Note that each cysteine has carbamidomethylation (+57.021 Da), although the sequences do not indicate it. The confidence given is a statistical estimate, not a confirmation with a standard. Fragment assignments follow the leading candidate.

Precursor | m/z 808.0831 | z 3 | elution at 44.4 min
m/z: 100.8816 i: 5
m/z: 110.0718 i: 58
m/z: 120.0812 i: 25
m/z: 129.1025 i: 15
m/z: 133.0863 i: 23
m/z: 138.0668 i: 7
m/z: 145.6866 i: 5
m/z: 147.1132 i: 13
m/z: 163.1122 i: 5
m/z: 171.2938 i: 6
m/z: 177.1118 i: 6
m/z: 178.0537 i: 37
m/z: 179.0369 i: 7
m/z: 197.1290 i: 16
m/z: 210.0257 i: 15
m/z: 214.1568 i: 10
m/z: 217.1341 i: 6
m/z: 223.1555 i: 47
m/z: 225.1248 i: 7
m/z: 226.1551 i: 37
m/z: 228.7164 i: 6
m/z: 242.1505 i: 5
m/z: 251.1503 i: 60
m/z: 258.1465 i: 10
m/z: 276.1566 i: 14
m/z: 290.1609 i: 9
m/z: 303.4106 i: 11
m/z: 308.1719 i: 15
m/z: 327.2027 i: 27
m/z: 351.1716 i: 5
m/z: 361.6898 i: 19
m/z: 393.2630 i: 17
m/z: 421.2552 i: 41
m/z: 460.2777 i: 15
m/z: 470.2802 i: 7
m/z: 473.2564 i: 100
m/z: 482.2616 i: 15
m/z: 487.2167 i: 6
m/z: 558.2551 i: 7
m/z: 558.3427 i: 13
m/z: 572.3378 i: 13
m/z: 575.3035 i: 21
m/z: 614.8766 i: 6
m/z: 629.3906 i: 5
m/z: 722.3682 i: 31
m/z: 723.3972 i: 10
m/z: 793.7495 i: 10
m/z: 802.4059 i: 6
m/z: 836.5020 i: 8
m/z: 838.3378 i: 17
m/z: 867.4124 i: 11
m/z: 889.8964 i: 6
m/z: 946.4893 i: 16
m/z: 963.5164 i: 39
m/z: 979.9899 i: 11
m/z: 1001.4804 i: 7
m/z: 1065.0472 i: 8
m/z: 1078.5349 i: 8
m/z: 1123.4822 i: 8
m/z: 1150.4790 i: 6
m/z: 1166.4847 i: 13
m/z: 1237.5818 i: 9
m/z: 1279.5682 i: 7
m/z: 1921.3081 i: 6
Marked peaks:
- y1+, 147.1132
- y2+, 276.1566
- y6+, 838.3378
- y9+, 1166.4847
- y10+, 1279.5682
- y17++, 1001.4804
- b2+, 251.1503
- b3+, 308.1719
- b4+, 421.2552
- b11++, 572.3378
- y1-H2O+, 129.1025
- y2-H2O+, 258.1465
- b3-H2O+, 290.1609
- b19-H2O++, 1065.0472
- a2+, 223.1555
- a4+, 393.2630
- prec-NH3+++, 802.4059
- internal-VIN, 327.2027
- imm H, 110.0718
- imm F, 120.0812
Best hit: HLGIPKPFGPVINGR[+0.9840]CCLEEK
Assignment confidence: 0.75
Lower-ranked matches: HLGIPKPFGPVIN[+0.9840]GRCCLEEK (confidence 0.15)
Source protein: Protein-arginine deiminase type-4 (PADI4, Q9UM07); Protein positions: 595-615; Organism: Homo sapiens

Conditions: Enzyme used for proteolysis: trypsin. Fragment spectra were generated by HCD and measured on Q Exactive.